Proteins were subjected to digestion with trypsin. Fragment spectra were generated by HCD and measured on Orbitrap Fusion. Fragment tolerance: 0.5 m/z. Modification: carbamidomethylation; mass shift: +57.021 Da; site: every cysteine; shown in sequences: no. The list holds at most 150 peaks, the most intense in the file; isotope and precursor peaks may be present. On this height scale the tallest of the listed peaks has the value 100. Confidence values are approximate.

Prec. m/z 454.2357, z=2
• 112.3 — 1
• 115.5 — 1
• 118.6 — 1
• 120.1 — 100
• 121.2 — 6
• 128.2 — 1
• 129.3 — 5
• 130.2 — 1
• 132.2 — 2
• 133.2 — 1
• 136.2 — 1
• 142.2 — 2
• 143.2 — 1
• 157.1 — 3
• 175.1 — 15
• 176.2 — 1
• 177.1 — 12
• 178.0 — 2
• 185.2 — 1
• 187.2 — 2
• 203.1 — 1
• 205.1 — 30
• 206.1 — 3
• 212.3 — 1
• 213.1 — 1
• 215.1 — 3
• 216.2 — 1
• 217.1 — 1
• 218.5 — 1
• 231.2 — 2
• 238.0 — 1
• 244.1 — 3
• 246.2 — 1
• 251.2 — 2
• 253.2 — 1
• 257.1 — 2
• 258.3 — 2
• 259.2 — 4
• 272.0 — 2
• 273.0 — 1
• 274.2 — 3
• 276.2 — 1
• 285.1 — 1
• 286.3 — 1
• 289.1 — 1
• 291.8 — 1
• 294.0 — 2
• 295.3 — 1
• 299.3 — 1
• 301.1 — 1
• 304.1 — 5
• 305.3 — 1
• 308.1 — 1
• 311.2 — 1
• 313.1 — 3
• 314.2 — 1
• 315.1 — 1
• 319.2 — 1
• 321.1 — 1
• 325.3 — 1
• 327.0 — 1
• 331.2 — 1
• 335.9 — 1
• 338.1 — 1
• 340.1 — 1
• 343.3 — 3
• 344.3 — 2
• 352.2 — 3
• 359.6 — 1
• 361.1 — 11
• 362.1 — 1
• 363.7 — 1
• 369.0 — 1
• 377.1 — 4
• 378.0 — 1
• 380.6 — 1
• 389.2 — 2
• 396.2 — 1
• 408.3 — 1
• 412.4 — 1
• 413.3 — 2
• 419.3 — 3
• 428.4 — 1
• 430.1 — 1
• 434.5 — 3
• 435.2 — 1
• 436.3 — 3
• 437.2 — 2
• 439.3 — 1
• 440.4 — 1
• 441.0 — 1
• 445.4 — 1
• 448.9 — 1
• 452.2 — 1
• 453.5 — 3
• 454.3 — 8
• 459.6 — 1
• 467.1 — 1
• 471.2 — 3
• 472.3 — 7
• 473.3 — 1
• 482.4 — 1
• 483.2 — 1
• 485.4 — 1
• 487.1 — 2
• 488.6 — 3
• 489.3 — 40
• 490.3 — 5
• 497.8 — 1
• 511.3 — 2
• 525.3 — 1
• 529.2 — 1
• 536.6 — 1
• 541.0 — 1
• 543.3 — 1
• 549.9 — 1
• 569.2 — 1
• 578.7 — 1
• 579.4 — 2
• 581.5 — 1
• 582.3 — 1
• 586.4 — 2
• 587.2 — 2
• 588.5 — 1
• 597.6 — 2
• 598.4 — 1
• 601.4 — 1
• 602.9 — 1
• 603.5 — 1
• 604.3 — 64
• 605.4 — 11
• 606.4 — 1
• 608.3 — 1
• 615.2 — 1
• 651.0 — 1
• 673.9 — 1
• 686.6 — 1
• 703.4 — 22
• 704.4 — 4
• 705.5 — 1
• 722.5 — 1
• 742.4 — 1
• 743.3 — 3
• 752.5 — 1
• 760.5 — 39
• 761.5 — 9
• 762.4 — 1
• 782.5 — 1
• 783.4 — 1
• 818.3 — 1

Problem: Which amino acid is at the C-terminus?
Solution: Arginine, i.e. R.

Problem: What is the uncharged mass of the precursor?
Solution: It is 906.457 Da, since (m/z − 1.00728) × 2 gives that value.

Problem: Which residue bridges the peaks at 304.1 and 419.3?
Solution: For a gap of 115.2, the match is aspartate (D), with residue mass 115.0.

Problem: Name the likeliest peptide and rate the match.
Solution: {"FGVDQSVR": "almost certain, 99%"}

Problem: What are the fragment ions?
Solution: 157.1 y1-H2O, 175.1 y1, 177.1 a2, 187.2 b2-H2O, 205.1 b2, 274.2 y2, 304.1 b3, 352.2 y6 2+, 361.1 y3, 362.1 y3 M+1, 419.3 b4, 471.2 y4-H2O, 472.3 y4-NH3, 473.3 y4-NH3 M+1, 489.3 y4, 490.3 y4 M+1, 586.4 y5-H2O, 604.3 y5, 605.4 y5 M+1, 703.4 y6, 704.4 y6 M+1, 743.3 y7-NH3, 760.5 y7, 761.5 y7 M+1

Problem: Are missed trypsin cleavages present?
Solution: No missed sites.

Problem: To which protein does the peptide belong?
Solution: cysteine desulfurase (KEC54_06695, A0AAX3WM19), residues 642 to 649 (other genes whose proteins hold it: 1).